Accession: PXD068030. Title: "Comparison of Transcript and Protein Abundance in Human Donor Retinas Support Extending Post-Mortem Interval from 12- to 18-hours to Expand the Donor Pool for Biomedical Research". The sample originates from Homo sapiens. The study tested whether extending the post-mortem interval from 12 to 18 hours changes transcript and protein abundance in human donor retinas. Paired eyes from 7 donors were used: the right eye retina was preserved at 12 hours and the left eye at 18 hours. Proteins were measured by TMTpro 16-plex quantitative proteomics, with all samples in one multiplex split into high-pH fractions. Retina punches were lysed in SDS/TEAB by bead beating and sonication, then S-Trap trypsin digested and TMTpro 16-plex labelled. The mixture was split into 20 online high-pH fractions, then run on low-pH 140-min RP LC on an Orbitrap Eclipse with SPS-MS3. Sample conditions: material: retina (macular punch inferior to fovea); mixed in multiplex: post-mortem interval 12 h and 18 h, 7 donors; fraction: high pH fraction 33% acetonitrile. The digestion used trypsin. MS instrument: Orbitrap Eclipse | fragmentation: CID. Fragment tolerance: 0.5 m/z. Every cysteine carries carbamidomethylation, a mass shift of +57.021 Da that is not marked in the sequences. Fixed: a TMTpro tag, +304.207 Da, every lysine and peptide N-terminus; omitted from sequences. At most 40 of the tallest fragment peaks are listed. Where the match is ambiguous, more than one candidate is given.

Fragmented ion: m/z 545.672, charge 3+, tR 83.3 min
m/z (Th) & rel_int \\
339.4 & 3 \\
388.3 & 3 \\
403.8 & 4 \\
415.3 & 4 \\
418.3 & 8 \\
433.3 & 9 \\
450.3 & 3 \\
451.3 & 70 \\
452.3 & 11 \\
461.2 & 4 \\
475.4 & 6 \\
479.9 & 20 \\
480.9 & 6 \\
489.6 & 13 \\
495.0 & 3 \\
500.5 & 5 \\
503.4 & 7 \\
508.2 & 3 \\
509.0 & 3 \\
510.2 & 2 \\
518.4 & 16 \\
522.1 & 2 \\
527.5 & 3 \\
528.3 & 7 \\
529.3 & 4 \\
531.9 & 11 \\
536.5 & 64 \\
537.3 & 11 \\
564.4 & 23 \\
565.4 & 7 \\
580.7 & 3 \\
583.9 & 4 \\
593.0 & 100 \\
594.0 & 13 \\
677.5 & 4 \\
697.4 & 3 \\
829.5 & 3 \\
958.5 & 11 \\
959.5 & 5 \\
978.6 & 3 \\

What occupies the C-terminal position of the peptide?
The residue is lysine (K).

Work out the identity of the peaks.
451.3 → y1+
564.4 → y2+
677.5 → y3+
339.4 → y3++
403.8 → y4++
829.5 → b4+
415.3 → b4++
958.5 → b5+
479.9 → b5++
536.5 → b6++
593.0 → b7++
433.3 → y1-H2O+
565.4 → y2+ isotope
959.5 → b5+ isotope

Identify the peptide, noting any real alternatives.
FYTIEILK (prob. 99%)

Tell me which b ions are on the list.
b4, b5, b6 and b7.